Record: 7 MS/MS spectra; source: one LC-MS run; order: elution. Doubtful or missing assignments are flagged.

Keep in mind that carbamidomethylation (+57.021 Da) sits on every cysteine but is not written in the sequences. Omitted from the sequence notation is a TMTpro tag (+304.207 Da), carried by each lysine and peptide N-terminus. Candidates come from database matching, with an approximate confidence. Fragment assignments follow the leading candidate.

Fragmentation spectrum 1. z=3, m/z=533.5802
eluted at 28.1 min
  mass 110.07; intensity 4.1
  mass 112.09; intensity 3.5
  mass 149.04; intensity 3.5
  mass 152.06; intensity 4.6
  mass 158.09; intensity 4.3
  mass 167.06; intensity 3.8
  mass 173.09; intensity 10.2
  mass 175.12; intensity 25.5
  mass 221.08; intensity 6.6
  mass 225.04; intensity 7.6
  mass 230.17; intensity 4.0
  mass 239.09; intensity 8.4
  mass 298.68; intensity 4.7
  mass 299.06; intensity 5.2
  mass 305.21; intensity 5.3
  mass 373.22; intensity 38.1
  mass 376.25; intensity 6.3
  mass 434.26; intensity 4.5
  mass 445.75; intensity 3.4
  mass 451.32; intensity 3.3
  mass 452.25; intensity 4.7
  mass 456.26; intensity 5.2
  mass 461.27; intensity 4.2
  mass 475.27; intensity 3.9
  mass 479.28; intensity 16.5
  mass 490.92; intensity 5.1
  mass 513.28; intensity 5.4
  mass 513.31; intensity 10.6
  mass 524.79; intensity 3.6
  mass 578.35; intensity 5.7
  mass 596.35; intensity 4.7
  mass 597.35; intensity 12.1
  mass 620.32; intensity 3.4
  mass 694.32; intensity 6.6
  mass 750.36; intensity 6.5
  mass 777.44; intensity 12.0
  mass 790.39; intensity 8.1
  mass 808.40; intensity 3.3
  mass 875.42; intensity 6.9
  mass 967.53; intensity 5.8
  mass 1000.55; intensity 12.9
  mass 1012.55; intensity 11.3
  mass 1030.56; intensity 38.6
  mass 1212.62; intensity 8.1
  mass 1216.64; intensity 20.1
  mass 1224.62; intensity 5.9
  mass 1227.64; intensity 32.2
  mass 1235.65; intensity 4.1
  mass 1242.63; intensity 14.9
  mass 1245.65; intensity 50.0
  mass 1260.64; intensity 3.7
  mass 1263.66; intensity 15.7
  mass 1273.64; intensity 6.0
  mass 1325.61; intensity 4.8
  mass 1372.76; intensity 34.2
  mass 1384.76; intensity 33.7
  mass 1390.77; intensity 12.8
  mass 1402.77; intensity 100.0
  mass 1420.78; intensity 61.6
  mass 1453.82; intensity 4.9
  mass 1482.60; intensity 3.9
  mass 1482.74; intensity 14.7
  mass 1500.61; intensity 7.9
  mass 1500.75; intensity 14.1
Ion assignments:
175.12 → y1
373.22 → y3
479.28 → b2
578.35 → b3
158.09 → y1-NH3
456.26 → y4-H3PO4
513.28 → y5-H3PO4
461.27 → b2-H2O
445.75 → b6-H3PO4^2+
112.09 → immonium R-NH3
305.21 → tag ion
Best hit: SSVS[Phospho]SRGT[Phospho]PTR
Posterior probability: 45%
Other possibilities: SSVSS[Phospho]RGT[Phospho]PTR (confidence 40%); something unlisted (confidence 15%)
Too few site-determining ions to place the modification firmly.

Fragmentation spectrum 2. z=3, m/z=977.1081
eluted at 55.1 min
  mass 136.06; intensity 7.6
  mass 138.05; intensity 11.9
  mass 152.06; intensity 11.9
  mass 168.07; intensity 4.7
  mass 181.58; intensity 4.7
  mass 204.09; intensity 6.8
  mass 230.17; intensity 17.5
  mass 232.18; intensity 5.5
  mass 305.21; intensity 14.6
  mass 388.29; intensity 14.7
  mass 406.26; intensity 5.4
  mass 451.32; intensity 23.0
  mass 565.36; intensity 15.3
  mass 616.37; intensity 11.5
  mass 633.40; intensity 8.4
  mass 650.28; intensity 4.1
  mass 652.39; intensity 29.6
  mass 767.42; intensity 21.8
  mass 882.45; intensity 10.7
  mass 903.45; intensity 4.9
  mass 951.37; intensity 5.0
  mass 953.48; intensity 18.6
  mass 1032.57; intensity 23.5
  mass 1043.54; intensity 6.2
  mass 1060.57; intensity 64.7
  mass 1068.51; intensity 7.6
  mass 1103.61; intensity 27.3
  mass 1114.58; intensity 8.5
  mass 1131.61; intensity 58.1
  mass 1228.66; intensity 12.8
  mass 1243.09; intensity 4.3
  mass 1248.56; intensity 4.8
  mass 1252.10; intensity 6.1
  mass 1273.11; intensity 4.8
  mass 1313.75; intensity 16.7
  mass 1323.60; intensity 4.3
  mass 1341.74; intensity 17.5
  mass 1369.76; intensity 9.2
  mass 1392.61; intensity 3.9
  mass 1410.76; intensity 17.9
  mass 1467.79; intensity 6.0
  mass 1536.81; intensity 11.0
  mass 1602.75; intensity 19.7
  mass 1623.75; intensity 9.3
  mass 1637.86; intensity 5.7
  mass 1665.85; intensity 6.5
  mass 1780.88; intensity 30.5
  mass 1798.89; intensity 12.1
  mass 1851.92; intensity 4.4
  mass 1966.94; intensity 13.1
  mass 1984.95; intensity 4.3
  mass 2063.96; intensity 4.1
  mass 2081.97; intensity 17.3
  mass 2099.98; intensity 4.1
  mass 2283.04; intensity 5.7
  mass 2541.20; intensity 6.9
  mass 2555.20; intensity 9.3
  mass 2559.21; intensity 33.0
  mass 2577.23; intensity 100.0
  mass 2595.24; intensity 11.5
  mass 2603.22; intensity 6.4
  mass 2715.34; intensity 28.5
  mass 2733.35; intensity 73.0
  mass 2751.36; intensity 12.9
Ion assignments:
451.32 → y1
565.36 → y2
652.39 → y3
767.42 → y4
882.45 → y5
953.48 → y6
1068.51 → y7
406.26 → b1
633.40 → b3
1060.57 → b7
1131.61 → b8
1228.66 → b9
1341.74 → b10
1323.60 → y10-H3PO4
616.37 → b3-NH3
1043.54 → b7-NH3
1114.58 → b8-NH3
1410.76 → b11-H3PO4
1467.79 → b12-H3PO4
1032.57 → a7
1103.61 → a8
1313.75 → a10
305.21 → tag ion
Best hit: TARPNSEAPLS[Phospho]GS[Phospho]EDADDSNK
Posterior probability: 99%

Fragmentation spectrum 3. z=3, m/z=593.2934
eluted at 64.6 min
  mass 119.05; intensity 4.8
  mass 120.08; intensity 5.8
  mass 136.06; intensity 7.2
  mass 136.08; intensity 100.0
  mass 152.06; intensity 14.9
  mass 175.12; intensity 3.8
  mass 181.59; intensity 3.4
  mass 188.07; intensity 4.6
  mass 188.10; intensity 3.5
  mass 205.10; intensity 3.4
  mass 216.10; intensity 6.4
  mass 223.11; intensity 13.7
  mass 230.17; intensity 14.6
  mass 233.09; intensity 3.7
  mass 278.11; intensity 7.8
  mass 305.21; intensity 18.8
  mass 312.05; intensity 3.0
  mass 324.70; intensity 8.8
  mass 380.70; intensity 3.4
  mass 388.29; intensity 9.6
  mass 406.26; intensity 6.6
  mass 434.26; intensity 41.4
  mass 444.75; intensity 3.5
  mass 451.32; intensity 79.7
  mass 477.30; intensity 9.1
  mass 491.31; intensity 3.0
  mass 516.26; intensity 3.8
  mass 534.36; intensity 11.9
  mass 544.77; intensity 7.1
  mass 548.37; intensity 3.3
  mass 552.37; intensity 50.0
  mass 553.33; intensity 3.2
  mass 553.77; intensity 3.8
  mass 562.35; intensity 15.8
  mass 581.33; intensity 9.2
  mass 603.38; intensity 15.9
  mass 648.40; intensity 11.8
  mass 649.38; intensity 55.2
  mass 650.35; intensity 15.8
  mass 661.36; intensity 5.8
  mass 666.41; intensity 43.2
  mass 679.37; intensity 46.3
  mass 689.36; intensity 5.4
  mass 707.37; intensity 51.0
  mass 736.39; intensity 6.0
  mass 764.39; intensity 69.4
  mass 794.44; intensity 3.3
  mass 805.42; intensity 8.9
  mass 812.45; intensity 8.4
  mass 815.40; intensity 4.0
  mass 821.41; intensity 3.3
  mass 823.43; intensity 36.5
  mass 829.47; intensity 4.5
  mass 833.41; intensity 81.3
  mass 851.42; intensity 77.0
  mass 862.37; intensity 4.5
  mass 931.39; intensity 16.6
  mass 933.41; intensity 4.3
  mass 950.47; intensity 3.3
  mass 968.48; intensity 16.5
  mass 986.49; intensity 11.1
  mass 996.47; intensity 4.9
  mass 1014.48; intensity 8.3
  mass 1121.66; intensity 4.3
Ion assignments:
451.32 → y1
552.37 → y2
666.41 → y3
829.47 → y4
434.26 → b1
581.33 → b2
862.37 → b5
534.36 → y2-H2O
648.40 → y3-H2O
649.38 → y3-NH3
324.70 → y3-H2O^2+
812.45 → y4-NH3
650.35 → b3-H3PO4
707.37 → b4-H3PO4
764.39 → b5-H3PO4
851.42 → b6-H3PO4
931.39 → b6-H2O
1014.48 → b7-H3PO4
406.26 → a1
553.33 → a2
188.10 → internal NT-CO
216.10 → internal NT
278.11 → internal YN
120.08 → immonium F
136.08 → immonium Y
305.21 → tag ion
Best hit: EFS[Phospho]GGSYNTK
Posterior probability: 99%

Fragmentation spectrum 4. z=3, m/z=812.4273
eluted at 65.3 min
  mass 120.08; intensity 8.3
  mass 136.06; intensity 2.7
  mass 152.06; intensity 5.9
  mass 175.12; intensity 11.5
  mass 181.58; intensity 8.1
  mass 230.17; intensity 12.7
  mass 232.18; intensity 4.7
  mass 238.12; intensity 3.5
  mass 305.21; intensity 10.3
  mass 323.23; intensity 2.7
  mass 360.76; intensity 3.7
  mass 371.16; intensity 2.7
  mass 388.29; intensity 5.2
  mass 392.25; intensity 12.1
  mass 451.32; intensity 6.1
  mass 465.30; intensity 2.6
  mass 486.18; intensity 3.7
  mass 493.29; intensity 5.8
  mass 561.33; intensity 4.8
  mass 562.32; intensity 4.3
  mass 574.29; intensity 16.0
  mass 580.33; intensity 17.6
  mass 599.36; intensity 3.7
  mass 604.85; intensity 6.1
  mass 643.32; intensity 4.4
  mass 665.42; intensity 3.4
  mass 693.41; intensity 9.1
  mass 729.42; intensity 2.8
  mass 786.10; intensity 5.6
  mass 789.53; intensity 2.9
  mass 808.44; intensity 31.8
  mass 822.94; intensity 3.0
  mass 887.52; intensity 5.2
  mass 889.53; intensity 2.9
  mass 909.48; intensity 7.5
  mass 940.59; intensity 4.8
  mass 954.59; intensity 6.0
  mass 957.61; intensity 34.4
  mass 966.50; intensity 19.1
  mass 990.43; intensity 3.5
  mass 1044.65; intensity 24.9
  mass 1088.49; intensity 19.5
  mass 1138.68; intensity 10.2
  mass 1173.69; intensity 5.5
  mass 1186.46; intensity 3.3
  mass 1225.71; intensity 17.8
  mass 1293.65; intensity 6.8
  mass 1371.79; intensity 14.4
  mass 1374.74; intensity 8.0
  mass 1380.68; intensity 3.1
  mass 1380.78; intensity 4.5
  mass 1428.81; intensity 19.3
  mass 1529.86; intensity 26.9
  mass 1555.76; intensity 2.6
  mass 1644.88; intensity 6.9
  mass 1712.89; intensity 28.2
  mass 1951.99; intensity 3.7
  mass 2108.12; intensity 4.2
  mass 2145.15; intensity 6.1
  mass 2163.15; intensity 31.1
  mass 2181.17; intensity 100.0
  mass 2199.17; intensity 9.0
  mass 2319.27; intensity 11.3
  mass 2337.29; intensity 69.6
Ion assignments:
175.12 → y1
360.76 → y3^2+
392.25 → b1
493.29 → b2
580.33 → b3
693.41 → b4
808.44 → b5
909.48 → b6
966.50 → b7
1293.65 → b10
1380.68 → b11
789.53 → y4-H3PO4
957.61 → y6-H3PO4
1044.65 → y7-H3PO4
1173.69 → y8-H3PO4
1371.79 → y10-H3PO4
1428.81 → y11-H3PO4
1529.86 → y12-H3PO4
1644.88 → y13-H3PO4
822.94 → y13-H3PO4^2+
562.32 → b3-H2O
465.30 → a2
665.42 → a4
371.16 → internal DTGP
305.21 → tag ion
Best hit: STSIDTGPTESPAS[Phospho]LKR
Posterior probability: 99%

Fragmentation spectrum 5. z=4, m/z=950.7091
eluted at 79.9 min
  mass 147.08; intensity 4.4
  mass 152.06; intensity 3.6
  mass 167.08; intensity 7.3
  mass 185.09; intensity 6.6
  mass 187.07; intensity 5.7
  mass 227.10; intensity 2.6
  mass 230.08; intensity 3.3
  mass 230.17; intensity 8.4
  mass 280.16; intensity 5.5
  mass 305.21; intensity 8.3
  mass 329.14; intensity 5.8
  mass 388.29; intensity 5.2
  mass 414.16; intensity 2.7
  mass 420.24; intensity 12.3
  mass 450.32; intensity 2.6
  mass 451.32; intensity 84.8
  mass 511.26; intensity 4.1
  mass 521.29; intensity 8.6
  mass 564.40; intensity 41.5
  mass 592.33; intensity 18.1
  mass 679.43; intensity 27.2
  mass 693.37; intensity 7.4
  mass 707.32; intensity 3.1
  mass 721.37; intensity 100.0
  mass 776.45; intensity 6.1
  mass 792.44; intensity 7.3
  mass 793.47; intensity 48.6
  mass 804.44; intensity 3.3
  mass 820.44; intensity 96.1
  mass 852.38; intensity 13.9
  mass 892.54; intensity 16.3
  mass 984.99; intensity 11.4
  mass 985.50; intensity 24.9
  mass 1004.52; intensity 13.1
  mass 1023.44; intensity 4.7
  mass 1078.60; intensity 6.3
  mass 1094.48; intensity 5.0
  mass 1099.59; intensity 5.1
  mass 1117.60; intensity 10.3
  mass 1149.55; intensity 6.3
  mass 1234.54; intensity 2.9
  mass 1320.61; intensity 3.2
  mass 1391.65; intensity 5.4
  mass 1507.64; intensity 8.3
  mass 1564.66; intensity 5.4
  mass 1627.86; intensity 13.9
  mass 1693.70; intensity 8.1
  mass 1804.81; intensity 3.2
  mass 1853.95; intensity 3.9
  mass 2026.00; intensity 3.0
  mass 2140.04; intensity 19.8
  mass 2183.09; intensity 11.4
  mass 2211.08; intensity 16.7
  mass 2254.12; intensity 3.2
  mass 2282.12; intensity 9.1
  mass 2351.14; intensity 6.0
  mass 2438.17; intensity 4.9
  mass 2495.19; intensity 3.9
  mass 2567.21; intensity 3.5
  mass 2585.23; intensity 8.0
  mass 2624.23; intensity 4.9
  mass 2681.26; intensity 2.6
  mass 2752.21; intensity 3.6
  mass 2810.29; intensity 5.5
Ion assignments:
451.32 → y1
564.40 → y2
679.43 → y3
793.47 → y4
892.54 → y5
1078.60 → y7
420.24 → b1
521.29 → b2
592.33 → b3
721.37 → b4
820.44 → b5
1004.52 → b7
1117.60 → b8
1627.86 → b12
1853.95 → b14
984.99 → b15^2+
2026.00 → b16
2140.04 → b17
2211.08 → b18
2282.12 → b19
776.45 → y4-NH3
2585.23 → y22-H3PO4
1099.59 → b8-H2O
2351.14 → b20-H3PO4
2438.17 → b21-H3PO4
2495.19 → b22-H3PO4
2624.23 → b23-H3PO4
2681.26 → b24-H3PO4
2810.29 → b25-H3PO4
693.37 → a4
792.44 → a5
2183.09 → a18
2254.12 → a19
167.08 → internal PS-H2O
185.09 → internal PS
187.07 → internal GE
227.10 → internal PE
230.08 → internal ND
329.14 → internal VND
511.26 → internal PEQR
305.21 → tag ion
985.50 → b15^2+ 13C
Best hit: DTAEVPSLPEQRPEDGNAAS[Phospho]SGEGEVNDIK
Posterior probability: 65%
Other possibilities: DTAEVPSLPEQRPEDGNAASS[Phospho]GEGEVNDIK (confidence 35%)
Too few site-determining ions to place the modification firmly.

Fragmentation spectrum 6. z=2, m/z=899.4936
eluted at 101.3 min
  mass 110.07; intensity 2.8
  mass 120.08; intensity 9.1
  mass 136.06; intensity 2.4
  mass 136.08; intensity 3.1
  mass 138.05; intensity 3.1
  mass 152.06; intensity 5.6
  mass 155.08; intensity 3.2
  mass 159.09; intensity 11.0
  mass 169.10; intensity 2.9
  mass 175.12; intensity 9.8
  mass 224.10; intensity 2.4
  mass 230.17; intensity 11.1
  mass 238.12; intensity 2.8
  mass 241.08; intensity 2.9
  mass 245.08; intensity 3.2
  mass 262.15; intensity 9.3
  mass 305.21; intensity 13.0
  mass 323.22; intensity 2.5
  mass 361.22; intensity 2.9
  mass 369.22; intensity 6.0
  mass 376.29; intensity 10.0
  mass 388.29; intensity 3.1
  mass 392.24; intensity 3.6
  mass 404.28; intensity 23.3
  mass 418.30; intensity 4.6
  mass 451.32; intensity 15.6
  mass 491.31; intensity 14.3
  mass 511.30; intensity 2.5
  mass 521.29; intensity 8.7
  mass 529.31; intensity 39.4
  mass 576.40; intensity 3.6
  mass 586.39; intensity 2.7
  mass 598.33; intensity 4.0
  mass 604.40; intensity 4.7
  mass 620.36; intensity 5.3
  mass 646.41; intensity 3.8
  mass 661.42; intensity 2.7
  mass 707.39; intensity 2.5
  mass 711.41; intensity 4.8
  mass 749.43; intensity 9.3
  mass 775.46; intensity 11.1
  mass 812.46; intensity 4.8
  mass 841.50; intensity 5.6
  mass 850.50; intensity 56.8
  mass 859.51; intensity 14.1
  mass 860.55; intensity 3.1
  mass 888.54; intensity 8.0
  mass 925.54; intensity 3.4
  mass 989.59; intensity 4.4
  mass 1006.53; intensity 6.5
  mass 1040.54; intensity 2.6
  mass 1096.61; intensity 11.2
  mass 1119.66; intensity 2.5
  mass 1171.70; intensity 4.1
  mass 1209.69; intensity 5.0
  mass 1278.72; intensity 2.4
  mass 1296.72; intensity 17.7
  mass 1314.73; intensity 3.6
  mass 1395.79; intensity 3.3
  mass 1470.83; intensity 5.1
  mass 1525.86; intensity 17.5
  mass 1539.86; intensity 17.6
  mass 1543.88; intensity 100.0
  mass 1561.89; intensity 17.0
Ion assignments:
175.12 → y1
262.15 → y2
361.22 → y3
529.31 → y5
404.28 → b1
491.31 → b2
604.40 → b3
661.42 → b4
775.46 → b5
888.54 → b6
989.59 → b7
511.30 → y5-H2O
598.33 → y6-H3PO4
711.41 → y7-H3PO4
812.46 → y8-H3PO4
925.54 → y9-H3PO4
1096.61 → y11-H3PO4
1209.69 → y12-H3PO4
1296.72 → y13-H3PO4
586.39 → b3-H2O
1171.70 → b9-H3PO4
376.29 → a1
576.40 → a3
860.55 → a6
850.50 → p-H3PO4^2+
169.10 → internal PA
305.21 → tag ion
Best hit: VSIGNITLS[Phospho]PAVSR
Posterior probability: 99%

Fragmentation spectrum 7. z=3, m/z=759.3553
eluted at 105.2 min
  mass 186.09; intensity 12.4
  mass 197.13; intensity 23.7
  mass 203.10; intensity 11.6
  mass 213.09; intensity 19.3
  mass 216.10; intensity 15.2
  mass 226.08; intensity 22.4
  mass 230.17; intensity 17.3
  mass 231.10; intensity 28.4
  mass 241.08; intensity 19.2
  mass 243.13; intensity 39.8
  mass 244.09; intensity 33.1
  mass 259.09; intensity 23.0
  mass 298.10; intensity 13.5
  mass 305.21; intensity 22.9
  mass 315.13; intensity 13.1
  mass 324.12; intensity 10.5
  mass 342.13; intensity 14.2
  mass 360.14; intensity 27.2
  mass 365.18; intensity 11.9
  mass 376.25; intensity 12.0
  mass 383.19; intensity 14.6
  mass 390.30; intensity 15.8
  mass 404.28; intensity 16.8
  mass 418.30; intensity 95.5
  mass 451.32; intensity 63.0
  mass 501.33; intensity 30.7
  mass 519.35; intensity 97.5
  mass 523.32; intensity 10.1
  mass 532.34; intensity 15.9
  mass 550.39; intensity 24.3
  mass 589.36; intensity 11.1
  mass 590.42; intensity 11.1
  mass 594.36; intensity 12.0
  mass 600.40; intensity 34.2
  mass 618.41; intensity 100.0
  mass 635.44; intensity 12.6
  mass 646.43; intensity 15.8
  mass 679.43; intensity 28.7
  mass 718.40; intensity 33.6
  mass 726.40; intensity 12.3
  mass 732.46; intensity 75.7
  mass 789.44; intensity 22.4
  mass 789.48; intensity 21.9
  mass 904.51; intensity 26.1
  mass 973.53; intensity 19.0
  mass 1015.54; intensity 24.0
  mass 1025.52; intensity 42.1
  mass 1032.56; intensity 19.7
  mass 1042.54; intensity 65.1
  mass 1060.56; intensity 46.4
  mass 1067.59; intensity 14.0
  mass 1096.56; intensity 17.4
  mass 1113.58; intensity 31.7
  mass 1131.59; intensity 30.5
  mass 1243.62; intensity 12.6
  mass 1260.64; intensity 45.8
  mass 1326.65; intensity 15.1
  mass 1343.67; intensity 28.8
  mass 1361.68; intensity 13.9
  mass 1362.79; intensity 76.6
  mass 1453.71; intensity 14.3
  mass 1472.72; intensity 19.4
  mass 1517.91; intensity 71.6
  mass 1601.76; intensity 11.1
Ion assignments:
418.30 → b1
519.35 → b2
618.41 → b3
732.46 → b4
789.48 → b5
904.51 → b6
243.13 → y2-H2O
501.33 → b2-H2O
600.40 → b3-H2O
973.53 → b7-H3PO4
1060.56 → b8-H3PO4
1131.59 → b9-H3PO4
1260.64 → b10-H3PO4
1361.68 → b11-H3PO4
390.30 → a1
590.42 → a3
315.13 → internal ANE
342.13 → internal ETE-H2O
360.14 → internal ETE
305.21 → tag ion
Best hit: ITVNGDS[Phospho]SAETEELANEI
Posterior probability: 75%
Other possibilities: ITVNGDSS[Phospho]AETEELANEI (confidence 20%)
Too few site-determining ions to place the modification firmly.

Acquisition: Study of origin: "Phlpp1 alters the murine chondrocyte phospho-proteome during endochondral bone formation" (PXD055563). The sample is from Mus musculus. Cleaved with trypsin. Data acquired on Orbitrap Fusion Lumos.